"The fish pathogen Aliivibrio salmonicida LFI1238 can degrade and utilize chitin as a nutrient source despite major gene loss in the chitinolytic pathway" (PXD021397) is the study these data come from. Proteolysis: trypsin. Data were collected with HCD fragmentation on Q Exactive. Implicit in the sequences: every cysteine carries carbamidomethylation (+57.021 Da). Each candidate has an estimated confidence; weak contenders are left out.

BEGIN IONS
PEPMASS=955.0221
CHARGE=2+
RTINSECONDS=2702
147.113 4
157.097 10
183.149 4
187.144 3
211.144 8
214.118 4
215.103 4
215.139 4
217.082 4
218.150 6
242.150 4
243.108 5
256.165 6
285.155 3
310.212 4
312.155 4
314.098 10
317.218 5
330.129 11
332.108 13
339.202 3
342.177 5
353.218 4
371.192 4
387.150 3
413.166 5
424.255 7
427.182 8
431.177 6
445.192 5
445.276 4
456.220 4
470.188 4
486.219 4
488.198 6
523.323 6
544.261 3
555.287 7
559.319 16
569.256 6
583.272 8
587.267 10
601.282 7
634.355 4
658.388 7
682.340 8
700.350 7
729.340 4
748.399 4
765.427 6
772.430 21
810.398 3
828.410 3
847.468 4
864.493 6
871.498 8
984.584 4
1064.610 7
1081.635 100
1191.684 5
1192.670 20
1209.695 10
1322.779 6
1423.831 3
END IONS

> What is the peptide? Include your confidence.
GVVDDTLQPLVNVNQVAK
Certainty: 0.99
Next best: none

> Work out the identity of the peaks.
147.113 is y1; 157.097 is b2; 183.149 is int(PL-CO); 187.144 is int(TL-CO); 211.144 is int(PL); 214.118 is int(VN); 215.103 is int(VD); 215.139 is int(TL); 217.082 is int(DT); 218.150 is y2; 242.150 is int(LQ); 243.108 is int(NQ); 256.165 is b3; 310.212 is int(PLV); 314.098 is int(DDT-H2O); 317.218 is y3; 330.129 is int(VDD); 332.108 is int(DDT); 339.202 is int(LQP); 342.177 is int(VNQ); 371.192 is b4; 424.255 is int(PLVN); 431.177 is int(VDDT); 445.192 is int(DDTL); 445.276 is y4; 456.220 is int(NVNQ); 486.219 is b5; 523.323 is int(PLVNV); 559.319 is y5; 569.256 is b6-H2O; 587.267 is b6; 658.388 is y6; 682.340 is b7-H2O; 700.350 is b7; 772.430 is y7; 810.398 is b8-H2O; 828.410 is b8; 871.498 is y8; 984.584 is y9; 1064.610 is y10-NH3; 1081.635 is y10; 1192.670 is y11-NH3; 1209.695 is y11; 1322.779 is y12; 1423.831 is y13

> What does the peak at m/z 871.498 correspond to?
The ion observed at m/z 871.498 is y8. It represents the last 8 residues (VNVNQVAK), charge 1+.

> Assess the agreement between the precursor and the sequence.
The deviation from the calculated m/z of 955.0231 is -1.0 ppm.